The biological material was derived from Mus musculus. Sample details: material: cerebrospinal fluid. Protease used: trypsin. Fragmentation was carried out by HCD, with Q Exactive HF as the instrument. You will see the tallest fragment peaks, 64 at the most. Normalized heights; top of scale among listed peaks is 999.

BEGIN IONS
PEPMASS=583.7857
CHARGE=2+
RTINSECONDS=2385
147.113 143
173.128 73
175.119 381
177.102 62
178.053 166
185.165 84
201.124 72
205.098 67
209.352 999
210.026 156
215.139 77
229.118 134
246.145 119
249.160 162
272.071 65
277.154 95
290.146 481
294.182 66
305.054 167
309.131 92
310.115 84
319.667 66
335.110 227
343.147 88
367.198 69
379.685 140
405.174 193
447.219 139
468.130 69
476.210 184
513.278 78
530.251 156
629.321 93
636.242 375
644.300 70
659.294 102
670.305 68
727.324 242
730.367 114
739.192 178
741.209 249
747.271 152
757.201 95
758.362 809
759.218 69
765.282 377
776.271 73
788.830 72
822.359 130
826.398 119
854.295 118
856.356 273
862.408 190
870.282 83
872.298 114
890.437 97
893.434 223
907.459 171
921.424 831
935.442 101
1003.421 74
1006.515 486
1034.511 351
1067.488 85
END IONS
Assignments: 246.145 y2 +LN, 907.459 y7, 1067.488 y8 +C[Carbamidomethyl], 530.251 b4, 629.321 b5 +V, 758.362 b6 +E, 379.685 b6++, 921.424 b7 +Y, 1034.511 b8 +L, 229.118 y2-NH3, 890.437 y7-NH3, 730.367 a6, 893.434 a7, 1006.515 a8
Peptide: VC[Carbamidomethyl]NRVEYLN
Confidence: confident
Modifications: carbamidomethylation on C2
Molecular formula: C49H79N15O16S
Explained intensity: 32%
Order taken from the database: N3-R4